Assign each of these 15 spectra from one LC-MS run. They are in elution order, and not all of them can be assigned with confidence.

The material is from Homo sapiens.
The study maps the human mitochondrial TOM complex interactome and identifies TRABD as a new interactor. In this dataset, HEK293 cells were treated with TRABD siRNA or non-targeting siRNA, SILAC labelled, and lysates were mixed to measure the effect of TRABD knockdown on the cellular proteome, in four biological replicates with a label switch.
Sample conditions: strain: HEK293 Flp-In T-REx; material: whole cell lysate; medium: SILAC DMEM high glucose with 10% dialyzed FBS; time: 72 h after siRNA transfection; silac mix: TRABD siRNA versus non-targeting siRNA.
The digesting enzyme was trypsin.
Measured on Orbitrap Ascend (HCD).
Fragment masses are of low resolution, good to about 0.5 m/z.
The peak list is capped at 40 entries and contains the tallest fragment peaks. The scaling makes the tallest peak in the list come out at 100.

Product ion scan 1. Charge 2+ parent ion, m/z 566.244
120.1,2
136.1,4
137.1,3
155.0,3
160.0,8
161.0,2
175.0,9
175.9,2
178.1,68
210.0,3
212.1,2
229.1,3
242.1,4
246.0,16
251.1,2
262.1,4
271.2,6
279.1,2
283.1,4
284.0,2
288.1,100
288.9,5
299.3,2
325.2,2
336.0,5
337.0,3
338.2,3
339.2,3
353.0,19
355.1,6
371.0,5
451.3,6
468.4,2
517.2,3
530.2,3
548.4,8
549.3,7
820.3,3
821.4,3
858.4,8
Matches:
1. C(+57.02)IAC(+57.02)QC(+57.02)PSK(+8.01) (confidence 0.55)
Peak identities: y1 = 155.0; y2 = 242.1; a2 = 246.0; y3 = 339.2; y7 = 858.4

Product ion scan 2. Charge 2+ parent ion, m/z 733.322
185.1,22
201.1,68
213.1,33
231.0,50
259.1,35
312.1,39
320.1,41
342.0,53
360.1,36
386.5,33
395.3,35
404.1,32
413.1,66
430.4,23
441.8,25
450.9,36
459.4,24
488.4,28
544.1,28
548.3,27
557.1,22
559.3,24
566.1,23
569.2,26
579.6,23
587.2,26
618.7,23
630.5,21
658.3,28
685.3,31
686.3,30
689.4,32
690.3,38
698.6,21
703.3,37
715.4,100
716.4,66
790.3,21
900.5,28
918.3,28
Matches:
1. (+57.02)-SNTAGSQSQVETEA (confidence 0.70)
Peak identities: a2 = 231.0; b2 = 259.1; y3 = 320.1; b3 = 360.1; b4-18 = 413.1; b5 = 488.4; y5 = 548.3; y6-18 = 658.3; b7-18 = 685.3; b7 = 703.3; b8 = 790.3; b9-18 = 900.5; b9 = 918.3

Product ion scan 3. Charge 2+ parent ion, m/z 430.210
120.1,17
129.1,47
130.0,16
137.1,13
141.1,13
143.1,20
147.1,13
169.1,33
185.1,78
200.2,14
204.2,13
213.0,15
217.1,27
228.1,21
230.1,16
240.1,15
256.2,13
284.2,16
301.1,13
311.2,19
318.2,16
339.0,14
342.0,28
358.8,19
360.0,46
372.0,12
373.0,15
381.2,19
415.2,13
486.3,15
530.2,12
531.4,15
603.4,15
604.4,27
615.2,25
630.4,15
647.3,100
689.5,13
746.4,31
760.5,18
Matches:
1. ESVGNSTR(+10.01) (confidence 0.25)
2. EDKDPQK (confidence 0.05)
More than one sequence is compatible with the scan.
Peak identities for the leading candidate: y1 = 185.1; b2 = 217.1; b4 or y3 = 373.0

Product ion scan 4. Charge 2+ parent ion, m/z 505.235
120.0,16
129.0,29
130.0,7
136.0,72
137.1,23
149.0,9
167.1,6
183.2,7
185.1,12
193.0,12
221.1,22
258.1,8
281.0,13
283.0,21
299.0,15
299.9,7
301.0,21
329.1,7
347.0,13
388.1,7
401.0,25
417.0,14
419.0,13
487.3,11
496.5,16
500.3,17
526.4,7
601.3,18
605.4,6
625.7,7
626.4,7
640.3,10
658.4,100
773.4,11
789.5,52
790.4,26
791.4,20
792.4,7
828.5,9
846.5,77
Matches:
1. YGMGTSVER(+10.01) (confidence 0.99)
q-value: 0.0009
Peak identities: y1-18 = 167.1; y1 = 185.1; a2 = 193.0; b2 = 221.1; p-18^2+ = 496.5; y4 = 500.3; y5 = 601.3; y6-18 = 640.3; y6 = 658.4; y7 = 789.5; y7 iso1 = 790.4; y8-18 = 828.5; y8 = 846.5

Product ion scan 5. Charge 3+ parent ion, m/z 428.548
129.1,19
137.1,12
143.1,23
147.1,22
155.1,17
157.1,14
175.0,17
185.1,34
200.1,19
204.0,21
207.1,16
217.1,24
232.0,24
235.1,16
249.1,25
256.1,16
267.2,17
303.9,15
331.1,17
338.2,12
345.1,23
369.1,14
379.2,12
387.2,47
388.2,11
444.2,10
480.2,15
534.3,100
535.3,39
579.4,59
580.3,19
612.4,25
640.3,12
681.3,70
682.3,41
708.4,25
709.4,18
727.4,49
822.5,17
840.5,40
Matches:
1. VC(+57.02)ALLSC(+57.02)TSHK(+8.01) (confidence 0.99)
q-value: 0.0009
Peak identities: y1-18 = 137.1; y1 = 155.1; a2 = 232.0; b3 = 331.1; y3 = 379.2; b4 = 444.2; y4 = 480.2; y5 = 640.3; y6 = 727.4; y7 = 840.5

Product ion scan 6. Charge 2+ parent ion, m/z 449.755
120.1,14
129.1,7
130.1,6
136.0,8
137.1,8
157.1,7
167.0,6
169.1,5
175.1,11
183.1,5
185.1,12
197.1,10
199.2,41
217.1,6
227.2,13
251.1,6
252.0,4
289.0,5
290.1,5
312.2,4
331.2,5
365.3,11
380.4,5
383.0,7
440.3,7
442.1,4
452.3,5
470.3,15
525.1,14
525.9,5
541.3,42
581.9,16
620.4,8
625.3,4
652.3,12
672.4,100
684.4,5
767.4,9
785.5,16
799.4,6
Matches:
1. LLMASPTR(+10.01) (confidence 0.99)
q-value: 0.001
Peak identities: y1 = 185.1; a2 = 199.2; b2 = 227.2; y3-18 = 365.3; y4-18 = 452.3; y4 = 470.3; y5 = 541.3; y6 = 672.4; y7-18 = 767.4; y7 = 785.5

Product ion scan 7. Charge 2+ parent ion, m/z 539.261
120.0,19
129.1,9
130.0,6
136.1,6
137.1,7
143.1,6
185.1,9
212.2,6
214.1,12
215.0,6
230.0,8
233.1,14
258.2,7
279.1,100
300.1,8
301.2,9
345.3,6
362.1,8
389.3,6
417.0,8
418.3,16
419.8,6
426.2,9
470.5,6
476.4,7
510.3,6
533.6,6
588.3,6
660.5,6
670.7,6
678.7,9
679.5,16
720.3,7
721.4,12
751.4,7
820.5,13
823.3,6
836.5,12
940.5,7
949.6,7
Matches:
1. (+57.02)-AEC(+57.02)LAMLGR (confidence 0.40)
Peak identities: b1 = 129.1; b2 = 258.2; y3 = 345.3; b3 = 418.3; y4 = 476.4; y6 = 660.5; y7 = 820.5; y8 = 949.6

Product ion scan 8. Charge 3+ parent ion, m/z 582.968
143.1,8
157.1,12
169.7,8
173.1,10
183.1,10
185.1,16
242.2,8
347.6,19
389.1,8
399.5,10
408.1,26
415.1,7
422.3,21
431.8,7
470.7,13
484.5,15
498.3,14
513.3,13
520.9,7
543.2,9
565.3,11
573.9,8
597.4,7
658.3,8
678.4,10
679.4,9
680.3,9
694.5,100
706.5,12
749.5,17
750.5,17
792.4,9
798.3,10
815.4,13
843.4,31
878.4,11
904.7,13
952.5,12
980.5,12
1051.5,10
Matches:
1. YGAHNYHPLPVALER(+10.01) (confidence 0.99)
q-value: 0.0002
Peak identities: y1 = 185.1; b7^2+ = 422.3; b8^2+ = 470.7; y4 = 498.3; b5 = 543.2; y5 = 597.4; y6 = 694.5; b6 = 706.5; y14^2+ = 792.4; b7 = 843.4; y8 = 904.7

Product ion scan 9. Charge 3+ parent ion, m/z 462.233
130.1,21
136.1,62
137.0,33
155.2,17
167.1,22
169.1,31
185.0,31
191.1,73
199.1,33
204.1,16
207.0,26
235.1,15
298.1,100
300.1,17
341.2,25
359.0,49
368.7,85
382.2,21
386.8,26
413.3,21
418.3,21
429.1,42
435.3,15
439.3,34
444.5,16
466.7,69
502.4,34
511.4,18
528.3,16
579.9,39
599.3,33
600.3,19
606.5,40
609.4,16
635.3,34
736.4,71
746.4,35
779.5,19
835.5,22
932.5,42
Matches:
1. AFYAPVHADDLR(+10.01) (confidence 0.99)
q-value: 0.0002
Peak identities: imm. Y = 136.1; y1-18 = 167.1; y1 = 185.0; a2 = 191.1; y3^2+ = 207.0; y2 = 298.1; y5^2+ = 300.1; y6^2+ = 368.7; b3 = 382.2; y3 = 413.3; y7^2+ = 418.3; b8^2+ = 429.1; b4-18 = 435.3; y8^2+ = 466.7; y9^2+ = 502.4; y4 = 528.3; y5 = 599.3; y6 = 736.4; y7 = 835.5; y8 = 932.5

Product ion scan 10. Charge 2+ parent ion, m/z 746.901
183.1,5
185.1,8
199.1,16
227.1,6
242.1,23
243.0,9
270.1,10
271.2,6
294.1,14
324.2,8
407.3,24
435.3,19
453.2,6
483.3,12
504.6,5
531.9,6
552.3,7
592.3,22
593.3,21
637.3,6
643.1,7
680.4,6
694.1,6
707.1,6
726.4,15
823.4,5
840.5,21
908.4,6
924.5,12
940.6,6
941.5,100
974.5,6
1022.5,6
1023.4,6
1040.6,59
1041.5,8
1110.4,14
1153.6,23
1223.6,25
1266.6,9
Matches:
1. EPLLVTNGADNALR(+10.01) (confidence 0.99)
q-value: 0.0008
Peak identities: y1 = 185.1; a2 = 199.1; b2 = 227.1; b4-18 = 435.3; b4 = 453.2; y4 = 483.3; b5 = 552.3; y7 = 726.4; y8-17 = 823.4; y8 = 840.5; y9-17 = 924.5; y9 = 941.5; y10-18 = 1022.5; y10 = 1040.6; y10 iso1 = 1041.5; y11 = 1153.6; y12 = 1266.6

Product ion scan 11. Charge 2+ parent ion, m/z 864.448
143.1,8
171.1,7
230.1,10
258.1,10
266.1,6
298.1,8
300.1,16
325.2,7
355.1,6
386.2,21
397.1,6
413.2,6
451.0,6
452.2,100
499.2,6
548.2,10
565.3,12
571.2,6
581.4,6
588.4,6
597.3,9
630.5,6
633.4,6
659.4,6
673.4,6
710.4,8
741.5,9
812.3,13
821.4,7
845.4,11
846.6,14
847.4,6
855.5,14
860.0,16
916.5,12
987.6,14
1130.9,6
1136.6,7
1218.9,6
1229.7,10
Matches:
1. (+57.02)-AEQINQAAGEASAVLAK (confidence 0.70)
Peak identities: a2 = 230.1; b2 = 258.1; b3 = 386.2; y4-17 = 413.2; b4 = 499.2; y6 = 588.4; y7 = 659.4; b6 = 741.5; b7 = 812.3; y9 = 845.4; y10 = 916.5; y11 = 987.6; y13 = 1229.7

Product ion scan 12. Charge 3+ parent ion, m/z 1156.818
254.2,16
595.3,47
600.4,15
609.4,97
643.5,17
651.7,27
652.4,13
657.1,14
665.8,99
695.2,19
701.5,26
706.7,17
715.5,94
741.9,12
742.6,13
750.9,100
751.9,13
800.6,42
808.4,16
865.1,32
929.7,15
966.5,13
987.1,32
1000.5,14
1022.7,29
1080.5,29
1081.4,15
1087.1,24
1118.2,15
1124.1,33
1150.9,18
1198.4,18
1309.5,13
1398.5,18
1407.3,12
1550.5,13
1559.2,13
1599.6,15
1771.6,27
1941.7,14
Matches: unknown

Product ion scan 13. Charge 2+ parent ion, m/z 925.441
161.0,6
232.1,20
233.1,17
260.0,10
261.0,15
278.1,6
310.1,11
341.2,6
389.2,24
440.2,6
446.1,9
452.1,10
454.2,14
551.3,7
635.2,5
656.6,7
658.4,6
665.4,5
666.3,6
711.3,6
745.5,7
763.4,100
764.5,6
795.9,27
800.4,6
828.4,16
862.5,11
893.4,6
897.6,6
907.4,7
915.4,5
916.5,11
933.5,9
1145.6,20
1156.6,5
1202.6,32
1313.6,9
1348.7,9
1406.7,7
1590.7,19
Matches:
1. (+57.02)-MAPYQGPDAVPGALDYK (confidence 0.70)
Peak identities: a1 = 161.0; a2 = 232.1; b2 = 260.0; y2 = 310.1; y6 = 666.3; y7-18 = 745.5; y7 = 763.4; y7 iso1 = 764.5; y15^2+ = 795.9; y8 = 862.5; y9-18 = 915.4; y9 = 933.5; y11 = 1145.6; a11 = 1156.6; y12 = 1202.6; y13-17 = 1313.6; y15 = 1590.7

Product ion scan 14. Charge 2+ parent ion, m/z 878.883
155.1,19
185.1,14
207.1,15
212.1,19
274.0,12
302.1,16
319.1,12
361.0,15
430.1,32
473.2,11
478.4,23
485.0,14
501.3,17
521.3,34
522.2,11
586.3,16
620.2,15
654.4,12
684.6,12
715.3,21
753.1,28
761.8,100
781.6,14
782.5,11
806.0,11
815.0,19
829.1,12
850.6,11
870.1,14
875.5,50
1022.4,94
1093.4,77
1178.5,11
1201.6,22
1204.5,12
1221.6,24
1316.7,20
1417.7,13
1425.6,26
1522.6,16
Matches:
1. SFPGFQAFC(+57.02)ETQGDR(+10.01) (confidence 0.99)
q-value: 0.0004
Peak identities: y1 = 185.1; a2 = 207.1; y5 = 586.3; y11^2+ = 684.6; y6 = 715.3; y13^2+ = 761.8; p-18^2+ = 870.1; y7 = 875.5; y8 = 1022.4; y9 = 1093.4; y10-17 = 1204.5; y10 = 1221.6; y12 = 1425.6; y13 = 1522.6

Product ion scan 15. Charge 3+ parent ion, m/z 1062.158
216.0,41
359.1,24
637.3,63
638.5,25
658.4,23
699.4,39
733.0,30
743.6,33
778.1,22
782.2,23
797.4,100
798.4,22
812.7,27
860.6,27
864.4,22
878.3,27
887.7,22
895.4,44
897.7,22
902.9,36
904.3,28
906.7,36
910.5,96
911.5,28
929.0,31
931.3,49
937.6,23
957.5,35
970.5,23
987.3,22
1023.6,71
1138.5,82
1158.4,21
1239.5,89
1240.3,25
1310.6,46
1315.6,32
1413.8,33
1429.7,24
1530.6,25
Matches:
1. (+57.02)-SVDPSRPVQYEGGGADTTATDIIC(+57.02)PMYAR (confidence 0.55)
2. SVD(+57.02)PSRPVQYEGGGADTTATDIIC(+57.02)PMYAR (confidence 0.10)
Same sequence; the site is what is uncertain.
Peak identities for the leading candidate: b3 = 359.1; y5 = 637.3; b11^2+ = 658.4; b6 = 699.4; b14^2+ = 743.6; y6 = 797.4; y6 iso1 = 798.4; y16^2+ or b17-18^2+ = 878.3; b17^2+ = 887.7; b8 = 895.4; y17^2+ = 906.7; y7 = 910.5; y7 iso1 = 911.5; b18-18^2+ = 929.0; y8 or b9 = 1023.6; y9 = 1138.5; y10 = 1239.5; y10 iso1 = 1240.3; y11 = 1310.6; b11 = 1315.6; y26^2+ = 1413.8; b13 = 1429.7